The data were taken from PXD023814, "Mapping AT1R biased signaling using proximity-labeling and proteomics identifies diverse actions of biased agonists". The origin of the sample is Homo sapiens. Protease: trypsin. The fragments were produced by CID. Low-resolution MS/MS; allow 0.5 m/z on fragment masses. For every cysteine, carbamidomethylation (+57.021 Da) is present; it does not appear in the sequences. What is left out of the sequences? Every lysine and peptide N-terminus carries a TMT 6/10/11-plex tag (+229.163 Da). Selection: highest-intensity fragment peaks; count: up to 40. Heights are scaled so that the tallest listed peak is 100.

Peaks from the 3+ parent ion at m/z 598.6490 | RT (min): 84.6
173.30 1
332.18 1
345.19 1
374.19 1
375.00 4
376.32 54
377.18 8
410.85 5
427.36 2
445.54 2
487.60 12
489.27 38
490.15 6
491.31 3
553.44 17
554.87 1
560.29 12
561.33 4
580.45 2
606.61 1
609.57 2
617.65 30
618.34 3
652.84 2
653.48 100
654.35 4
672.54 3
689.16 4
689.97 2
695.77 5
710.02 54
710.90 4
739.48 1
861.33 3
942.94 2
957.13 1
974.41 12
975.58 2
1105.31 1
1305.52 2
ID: EMAQRMEQANK [60%]; or MEGDGSDSPVTIK [10%]
Interpreted peaks for the leading candidate: 710.02 is b10^2+, 376.32 is y1, 617.65 is y8^2+ or b8^2+, 553.44 is y7^2+ or b7^2+, 377.18 is y1 M+1